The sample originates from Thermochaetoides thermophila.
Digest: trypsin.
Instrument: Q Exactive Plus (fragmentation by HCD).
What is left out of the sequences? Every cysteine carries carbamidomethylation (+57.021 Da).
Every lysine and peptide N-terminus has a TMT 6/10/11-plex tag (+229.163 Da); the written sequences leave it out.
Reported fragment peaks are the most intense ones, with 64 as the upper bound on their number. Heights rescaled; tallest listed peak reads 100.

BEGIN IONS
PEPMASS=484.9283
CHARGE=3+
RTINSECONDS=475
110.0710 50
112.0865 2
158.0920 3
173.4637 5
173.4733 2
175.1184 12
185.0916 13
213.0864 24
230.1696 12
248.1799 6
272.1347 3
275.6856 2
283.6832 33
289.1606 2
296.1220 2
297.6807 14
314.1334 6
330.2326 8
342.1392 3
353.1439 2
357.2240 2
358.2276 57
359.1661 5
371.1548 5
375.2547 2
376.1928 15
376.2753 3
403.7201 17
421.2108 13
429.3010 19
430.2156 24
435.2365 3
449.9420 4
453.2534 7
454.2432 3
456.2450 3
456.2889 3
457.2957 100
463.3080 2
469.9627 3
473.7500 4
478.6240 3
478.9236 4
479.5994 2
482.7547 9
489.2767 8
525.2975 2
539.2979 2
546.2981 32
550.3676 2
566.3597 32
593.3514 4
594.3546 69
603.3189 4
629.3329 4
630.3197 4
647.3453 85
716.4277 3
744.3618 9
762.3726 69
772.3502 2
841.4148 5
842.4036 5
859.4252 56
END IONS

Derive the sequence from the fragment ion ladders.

The neutral mass calculated from the precursor m/z 484.9283 and charge 3+ is 1451.763 Da.

y-ion ladder, read starting at the C-terminus, from H2O plus a proton (19.018):
y1 175.1184: +156.1006 = R
y2 289.1606: +114.0422 = N
y3 376.1928: +87.0322 = S
y4 489.2767: +113.0839 = L/I
y5 546.2981: +57.0214 = G
y6 647.3453: +101.0472 = T
y7 762.3726: +115.0273 = D
y8 859.4252: +97.0526 = P
The last y ion falls 593.35 short of MH+, which corresponds to an unresolved gap

Beginning at a proton (1.007), read the b ions from the N-terminus:
b1 358.2276: +357.2203 = Q with the terminal +229.16
b2 457.2957: +99.0681 = V
b3 594.3546: +137.0589 = H

Answer: the peptide is QVHPDTGISNR, with calculated mass 1451.768 Da. The mass differences alone cannot distinguish L from I.

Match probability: 0.99
Fragment matches: y1 (175.1184), y2 (289.1606), y3 (376.1928), y4 (489.2767), y5 (546.2981), y6 (647.3453), y7 (762.3726), y8 (859.4252), y8²⁺ (430.2156), b1 (358.2276), b2 (457.2957), b3 (594.3546), b3²⁺ (297.6807), b5²⁺ (403.7201), b6²⁺ (454.2432), b7²⁺ (482.7547), b8²⁺ (539.2979), y1-NH3 (158.0920), y2-NH3 (272.1347), y3-NH3 (359.1661), y6-H2O (629.3329), y6-NH3 (630.3197), y7-H2O (744.3618), y8-H2O (841.4148), y8-NH3 (842.4036), y8-H2O²⁺ (421.2108), b7-H2O²⁺ (473.7500), a1 (330.2326), a2 (429.3010), a3 (566.3597), precursor-H2O³⁺ (478.9236), internal PD-CO (185.0916), internal PD (213.0864), internal PDT-H2O (296.1220), internal PDT (314.1334), internal PDTG (371.1548), imm H (110.0710), imm R-NH3 (112.0865), intact tag (230.1696)